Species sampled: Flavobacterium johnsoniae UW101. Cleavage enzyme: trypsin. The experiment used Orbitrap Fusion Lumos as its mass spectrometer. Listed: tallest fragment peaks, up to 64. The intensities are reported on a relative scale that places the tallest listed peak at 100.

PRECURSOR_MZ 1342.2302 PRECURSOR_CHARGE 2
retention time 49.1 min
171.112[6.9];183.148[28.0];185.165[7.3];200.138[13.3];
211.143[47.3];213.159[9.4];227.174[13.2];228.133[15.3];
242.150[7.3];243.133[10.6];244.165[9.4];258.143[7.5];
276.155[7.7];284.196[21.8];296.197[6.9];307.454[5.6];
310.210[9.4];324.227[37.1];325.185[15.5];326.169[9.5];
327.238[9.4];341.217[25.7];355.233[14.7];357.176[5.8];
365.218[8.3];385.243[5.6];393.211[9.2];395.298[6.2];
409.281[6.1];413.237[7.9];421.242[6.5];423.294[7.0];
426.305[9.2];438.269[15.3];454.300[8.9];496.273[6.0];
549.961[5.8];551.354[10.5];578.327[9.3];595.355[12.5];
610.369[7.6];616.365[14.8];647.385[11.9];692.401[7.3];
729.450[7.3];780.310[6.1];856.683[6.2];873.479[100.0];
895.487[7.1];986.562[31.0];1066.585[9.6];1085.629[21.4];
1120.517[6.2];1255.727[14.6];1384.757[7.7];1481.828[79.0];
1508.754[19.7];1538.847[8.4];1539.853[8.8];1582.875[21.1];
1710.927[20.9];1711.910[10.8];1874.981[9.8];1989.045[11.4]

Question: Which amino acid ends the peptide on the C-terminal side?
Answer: Tyrosine, i.e. Y.

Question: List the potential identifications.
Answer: VLAGILENYQTPEGIVIPEVLRPY
Probability: 99%

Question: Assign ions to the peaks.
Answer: {"y7+": 873.479, "y13+": 1481.828, "IP internal": 211.143, "y8+": 986.562, "IP-CO internal": 183.148, "b4+": 341.217, "b3+": 284.196, "y9+": 1085.629, "y14+": 1582.875, "y15+": 1710.927, "LAGI internal": 355.233, "y11+": 1255.727, "IL internal": 227.174, "PEVLR internal": 595.355, "y5+": 647.385, "LE internal": 243.133, "PEV internal": 326.169, "VIP internal": 310.210, "b2+": 213.159, "a5+": 426.305, "b5+": 454.300, "GILE internal": 413.237, "PEVLRP internal": 692.401, "a2+": 185.165, "LAG internal": 242.150, "IVIP internal": 423.294, "GI internal": 171.112, "PEGIV internal": 496.273, "LEN internal": 357.176}

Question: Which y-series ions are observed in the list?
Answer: y5, y7, y8, y9, y11, y13, y14 and y15.

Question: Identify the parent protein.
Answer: Serine--tRNA ligase (Fjoh_0847, A5FLP7), residues 393 to 416.